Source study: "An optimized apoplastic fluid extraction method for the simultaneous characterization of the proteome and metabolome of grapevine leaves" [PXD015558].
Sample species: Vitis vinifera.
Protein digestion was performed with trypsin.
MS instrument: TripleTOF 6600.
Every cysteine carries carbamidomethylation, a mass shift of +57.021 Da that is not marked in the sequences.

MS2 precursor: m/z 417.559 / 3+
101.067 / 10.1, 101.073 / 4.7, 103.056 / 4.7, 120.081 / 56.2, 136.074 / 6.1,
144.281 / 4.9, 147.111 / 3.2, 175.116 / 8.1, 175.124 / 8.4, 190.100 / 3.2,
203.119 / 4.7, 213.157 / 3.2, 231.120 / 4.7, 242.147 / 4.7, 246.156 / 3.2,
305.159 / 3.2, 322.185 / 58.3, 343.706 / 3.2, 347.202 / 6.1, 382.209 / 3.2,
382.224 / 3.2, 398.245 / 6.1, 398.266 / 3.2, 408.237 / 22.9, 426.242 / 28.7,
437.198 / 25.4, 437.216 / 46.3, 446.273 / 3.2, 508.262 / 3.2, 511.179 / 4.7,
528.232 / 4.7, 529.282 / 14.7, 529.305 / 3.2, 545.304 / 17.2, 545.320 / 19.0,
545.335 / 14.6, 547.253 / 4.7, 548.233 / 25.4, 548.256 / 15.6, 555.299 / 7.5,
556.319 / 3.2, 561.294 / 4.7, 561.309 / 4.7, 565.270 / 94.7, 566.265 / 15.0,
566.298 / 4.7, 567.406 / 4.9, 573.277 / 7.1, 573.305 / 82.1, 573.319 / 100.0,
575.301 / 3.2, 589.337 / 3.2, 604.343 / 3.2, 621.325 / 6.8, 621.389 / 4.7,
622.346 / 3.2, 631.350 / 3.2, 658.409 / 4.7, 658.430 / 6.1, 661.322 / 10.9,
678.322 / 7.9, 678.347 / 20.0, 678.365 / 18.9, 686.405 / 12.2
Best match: RPATFLQDFR
Estimated probability: 99%
Intensity explained: 59%; Backbone bonds with an ion: 6 of 9; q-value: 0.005; Protein match: Xyloglucan endotransglucosylase/hydrolase (XTH7_0, A0A438C3Q5); Position in protein: 25-34; Taxon: Vitis vinifera; Termini: one end was not made by the enzyme; Residues whose order the peaks leave open: R1-T4
Fragment annotation:
| m/z | ion |
|---|---|
| 175.116 | y1 |
| 322.185 | y2 |
| 437.216 | y3 |
| 565.270 | y4 |
| 678.365 | y5 |
| 426.242 | b4 |
| 573.319 | b5 |
| 686.405 | b6 |
| 343.706 | b6^2+ |
| 305.159 | y2-NH3 |
| 547.253 | y4-H2O |
| 548.256 | y4-NH3 |
| 661.322 | y5-NH3 |
| 408.237 | b4-H2O |
| 555.299 | b5-H2O |
| 545.320 | a5 |
| 658.409 | a6 |
| 242.147 | int LQ |
| 101.073 | imm(Q) |
| 120.081 | imm(F) |
| 566.265 | y4 13C |